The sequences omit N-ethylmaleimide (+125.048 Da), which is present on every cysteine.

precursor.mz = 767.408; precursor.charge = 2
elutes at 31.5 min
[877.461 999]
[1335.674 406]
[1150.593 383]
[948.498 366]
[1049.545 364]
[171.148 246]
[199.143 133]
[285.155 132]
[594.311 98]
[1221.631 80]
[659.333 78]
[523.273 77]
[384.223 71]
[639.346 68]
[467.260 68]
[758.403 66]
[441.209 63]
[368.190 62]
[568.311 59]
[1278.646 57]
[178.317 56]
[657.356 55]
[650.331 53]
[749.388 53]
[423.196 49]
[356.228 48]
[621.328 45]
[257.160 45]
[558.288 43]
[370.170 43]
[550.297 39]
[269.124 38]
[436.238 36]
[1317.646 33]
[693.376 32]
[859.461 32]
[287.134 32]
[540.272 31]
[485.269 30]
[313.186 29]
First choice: VVGGATTAPSVASTSTK
Confidence: 0.99
PTMs: none; Chemical formula: C64H112N18O25; Calculated monoisotopic mass: 1532.8046 Da; Matched intensity: 85%; Cleavages seen: 11 of 16; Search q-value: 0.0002; Neutral mass: 1532.801 Da
Labelled peaks: 171.148 a2+ | 199.143 b2+ | 285.155 internal-VGGA | 287.134 internal-GGAT | 313.186 b4+ | 356.228 a5+ | 384.223 b5+ | 436.238 y4+ | 467.260 b6-H2O+ | 485.269 b6+ | 523.273 y5+ | 568.311 b7-H2O+ | 594.311 y6+ | 639.346 b8-H2O+ | 657.356 b8+ | 659.333 y15-H2O++ | 693.376 y7+ | 758.403 parent-H2O++ | 877.461 y9+ | 948.498 y10+ | 1049.545 y11+ | 1150.593 y12+ | 1221.631 y13+ | 1278.646 y14+ | 1335.674 y15+

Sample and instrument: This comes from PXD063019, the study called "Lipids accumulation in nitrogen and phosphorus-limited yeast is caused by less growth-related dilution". Species in the dataset: Yarrowia lipolytica and Rhodotorula toruloides. For digestion, trypsin was used. Fragmentation technique: HCD.